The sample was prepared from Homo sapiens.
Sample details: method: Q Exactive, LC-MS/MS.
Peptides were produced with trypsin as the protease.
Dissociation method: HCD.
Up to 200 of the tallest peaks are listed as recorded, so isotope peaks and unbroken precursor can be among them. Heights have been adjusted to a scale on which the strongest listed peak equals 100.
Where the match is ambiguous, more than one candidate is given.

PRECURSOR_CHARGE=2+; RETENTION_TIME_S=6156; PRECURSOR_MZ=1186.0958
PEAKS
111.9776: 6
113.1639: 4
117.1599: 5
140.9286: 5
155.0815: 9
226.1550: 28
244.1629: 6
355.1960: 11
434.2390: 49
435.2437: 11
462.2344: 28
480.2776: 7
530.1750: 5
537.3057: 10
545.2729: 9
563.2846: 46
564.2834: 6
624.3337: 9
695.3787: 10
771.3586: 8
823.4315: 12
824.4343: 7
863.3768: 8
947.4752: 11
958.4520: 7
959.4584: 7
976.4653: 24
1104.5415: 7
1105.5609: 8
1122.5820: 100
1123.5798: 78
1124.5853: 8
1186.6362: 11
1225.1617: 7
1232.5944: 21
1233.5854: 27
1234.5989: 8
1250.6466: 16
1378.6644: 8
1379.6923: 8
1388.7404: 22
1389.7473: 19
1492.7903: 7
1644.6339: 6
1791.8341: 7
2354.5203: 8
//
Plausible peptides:
- QPGPVTNGQLQ[Deamidated]QPTTGAASGGYIK, probability 50%
- QPGPVTN[Deamidated]GQLQQPTTGAASGGYIK, probability 35%
- QPGPVTNGQ[Deamidated]LQQPTTGAASGGYIK, probability 5%
Source protein: Synaptosomal-associated protein 23 (SNAP23, O00161) | Organism: Homo sapiens
Assignments, assuming the first:
155.0815 PG internal
462.2344 b5-NH3
480.2776 y4
537.3057 y5
563.2846 b6-NH3
564.2834 b6-NH3 M+1
624.3337 y6
695.3787 y7
823.4315 y9
824.4343 y9 M+1
1104.5415 b11-NH3
1105.5609 y12-NH3
1122.5820 y12
1123.5798 y12 M+1
1124.5853 y12 M+2
1232.5944 b12-NH3
1250.6466 y13
1379.6923 y14
1492.7903 y15